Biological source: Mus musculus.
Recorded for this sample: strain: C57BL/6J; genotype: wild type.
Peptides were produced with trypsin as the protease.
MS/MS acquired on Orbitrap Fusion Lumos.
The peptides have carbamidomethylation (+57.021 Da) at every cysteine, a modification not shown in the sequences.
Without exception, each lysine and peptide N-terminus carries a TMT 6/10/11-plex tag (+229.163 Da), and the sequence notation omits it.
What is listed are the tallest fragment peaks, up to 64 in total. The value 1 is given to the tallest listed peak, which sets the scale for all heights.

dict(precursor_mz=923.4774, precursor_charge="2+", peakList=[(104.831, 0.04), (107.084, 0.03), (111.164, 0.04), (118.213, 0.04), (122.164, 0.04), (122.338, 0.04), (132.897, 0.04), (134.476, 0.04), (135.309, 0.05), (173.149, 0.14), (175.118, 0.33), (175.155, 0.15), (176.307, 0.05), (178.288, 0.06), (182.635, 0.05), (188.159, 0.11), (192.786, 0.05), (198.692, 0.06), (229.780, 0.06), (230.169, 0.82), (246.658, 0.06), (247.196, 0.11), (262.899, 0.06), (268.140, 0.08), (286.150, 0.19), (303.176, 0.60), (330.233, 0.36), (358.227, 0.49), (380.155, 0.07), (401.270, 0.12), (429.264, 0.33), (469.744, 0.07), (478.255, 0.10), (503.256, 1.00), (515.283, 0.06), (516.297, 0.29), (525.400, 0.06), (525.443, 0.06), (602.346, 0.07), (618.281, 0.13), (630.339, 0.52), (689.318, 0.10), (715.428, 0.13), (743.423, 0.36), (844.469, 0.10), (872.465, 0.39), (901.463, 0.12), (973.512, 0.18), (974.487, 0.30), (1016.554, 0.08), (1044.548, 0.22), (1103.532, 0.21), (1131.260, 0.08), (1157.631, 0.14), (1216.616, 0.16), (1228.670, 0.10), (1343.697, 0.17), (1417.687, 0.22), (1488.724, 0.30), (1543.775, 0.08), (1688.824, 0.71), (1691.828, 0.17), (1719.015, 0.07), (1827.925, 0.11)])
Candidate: QASNLETAIADAEQR (prob. 99%)
Chemical formula: C73[13C]4H129N22[15N]O29
Precursor error: -1.5 ppm
Bonds covered: 13 of 14
Source protein: Keratin, type II cytoskeletal 71 (Krt71, Q9R0H5)
Protein positions: 369-383
Protein's organism: Mus musculus
Peaks accounted for:
m/z 175.118: y1
m/z 230.169: intact tag
m/z 286.150: y2-NH3
m/z 303.176: y2
m/z 330.233: a1
m/z 358.227: b1
m/z 401.270: a2
m/z 429.264: b2
m/z 503.256: y4
m/z 516.297: b3
m/z 602.346: a4
m/z 618.281: y5
m/z 630.339: b4
m/z 689.318: y6
m/z 715.428: a5
m/z 743.423: b5
m/z 844.469: a6
m/z 872.465: b6
m/z 973.512: b7
m/z 974.487: y9
m/z 1016.554: a8
m/z 1044.548: b8
m/z 1103.532: y10
m/z 1157.631: b9
m/z 1216.616: y11
m/z 1228.670: b10
m/z 1343.697: b11
m/z 1417.687: y13
m/z 1488.724: y14
m/z 1543.775: b13